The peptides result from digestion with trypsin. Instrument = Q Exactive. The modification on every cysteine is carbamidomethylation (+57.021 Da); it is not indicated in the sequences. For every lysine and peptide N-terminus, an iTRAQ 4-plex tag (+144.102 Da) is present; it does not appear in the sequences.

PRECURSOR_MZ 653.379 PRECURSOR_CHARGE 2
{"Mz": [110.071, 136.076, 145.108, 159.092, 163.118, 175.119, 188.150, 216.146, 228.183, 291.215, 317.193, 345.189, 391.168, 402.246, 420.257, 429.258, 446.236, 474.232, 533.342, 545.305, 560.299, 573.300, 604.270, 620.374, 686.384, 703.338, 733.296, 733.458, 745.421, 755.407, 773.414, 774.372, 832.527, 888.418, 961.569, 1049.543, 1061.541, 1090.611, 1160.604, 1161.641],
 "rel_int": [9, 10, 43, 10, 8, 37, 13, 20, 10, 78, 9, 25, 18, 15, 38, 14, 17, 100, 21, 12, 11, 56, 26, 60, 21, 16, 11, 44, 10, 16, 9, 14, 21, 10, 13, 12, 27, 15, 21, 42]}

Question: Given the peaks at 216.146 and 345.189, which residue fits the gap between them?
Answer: Taking the difference yields 129.043, in agreement with glutamate (E), residue mass 129.043.

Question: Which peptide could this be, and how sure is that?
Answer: AEEVLSLEK
Posterior probability: 99%

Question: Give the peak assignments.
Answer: y(1) at 291.215, y(2) at 420.257, y(3) at 533.342, y(4) at 620.374, y(5) at 733.458, y(6) at 832.527, y(7) at 961.569, y(8) at 1090.611, b(1) at 216.146, b(2) at 345.189, b(3) at 474.232, b(4) at 573.300, b(5) at 686.384, b(6) at 773.414, y(2)-H2O at 402.246, b(6)-H2O at 755.407, a(1) at 188.150, a(2) at 317.193, a(3) at 446.236, a(4) at 545.305, a(6) at 745.421, tag ion at 145.108